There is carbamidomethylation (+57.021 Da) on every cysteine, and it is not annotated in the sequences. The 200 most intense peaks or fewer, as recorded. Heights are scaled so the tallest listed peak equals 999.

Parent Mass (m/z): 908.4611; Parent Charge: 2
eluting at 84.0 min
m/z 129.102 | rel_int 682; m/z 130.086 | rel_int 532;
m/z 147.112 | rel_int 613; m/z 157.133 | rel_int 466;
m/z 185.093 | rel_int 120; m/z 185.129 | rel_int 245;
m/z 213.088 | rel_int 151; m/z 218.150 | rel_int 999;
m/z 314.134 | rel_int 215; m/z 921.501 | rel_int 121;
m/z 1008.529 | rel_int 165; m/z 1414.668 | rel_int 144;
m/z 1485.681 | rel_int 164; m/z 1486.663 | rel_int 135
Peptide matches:
1. IAPDTFYSPTEAVAIAK plus a sodium ion in place of a proton (+21.982 Da), site not determined, probability 0.40
2. another sequence or form, probability 0.60
Peak labels:
- y2, 218.150
- y1-H2O, 129.102
- y1, 147.112
- y1-NH3, 130.086
- a2, 157.133
- b2, 185.129
- int(PDT), 314.134
- y10, 1008.529
- b14, 1485.681
- int(PD), 213.088
- b13, 1414.668
- y9, 921.501
- int(SP), 185.093

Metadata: The material is from Microbacterium sp. LEw-1055. Recorded for this sample: strain: Viu22. The digest was prepared with trypsin. MS/MS acquired on Q Exactive HF.